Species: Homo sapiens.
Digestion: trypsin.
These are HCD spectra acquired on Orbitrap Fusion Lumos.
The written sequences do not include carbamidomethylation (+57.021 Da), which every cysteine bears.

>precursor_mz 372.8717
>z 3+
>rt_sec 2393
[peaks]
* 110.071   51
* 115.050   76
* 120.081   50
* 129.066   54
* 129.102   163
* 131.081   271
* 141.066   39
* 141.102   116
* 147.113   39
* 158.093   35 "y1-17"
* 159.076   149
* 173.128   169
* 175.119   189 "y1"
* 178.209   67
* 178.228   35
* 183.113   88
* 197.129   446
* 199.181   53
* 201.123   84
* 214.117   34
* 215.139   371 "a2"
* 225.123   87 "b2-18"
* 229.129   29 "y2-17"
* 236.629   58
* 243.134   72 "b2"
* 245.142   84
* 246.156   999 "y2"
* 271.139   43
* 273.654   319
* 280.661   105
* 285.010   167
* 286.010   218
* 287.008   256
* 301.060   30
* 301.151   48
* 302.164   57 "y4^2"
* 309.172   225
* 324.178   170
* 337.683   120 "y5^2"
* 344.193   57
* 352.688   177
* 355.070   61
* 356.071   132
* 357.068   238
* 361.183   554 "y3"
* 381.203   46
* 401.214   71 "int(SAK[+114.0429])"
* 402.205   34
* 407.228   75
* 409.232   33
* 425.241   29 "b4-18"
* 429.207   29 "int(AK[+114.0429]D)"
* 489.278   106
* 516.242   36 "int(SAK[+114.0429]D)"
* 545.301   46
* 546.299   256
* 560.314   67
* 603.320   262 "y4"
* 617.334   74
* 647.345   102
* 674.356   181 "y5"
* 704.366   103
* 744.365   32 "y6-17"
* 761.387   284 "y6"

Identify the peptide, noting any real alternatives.
ELLSAK[+114.0429]DAR
Reliability: 99%

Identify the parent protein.
E3 ubiquitin-protein ligase UBR5 (UBR5, O95071), residues 1104 to 1112.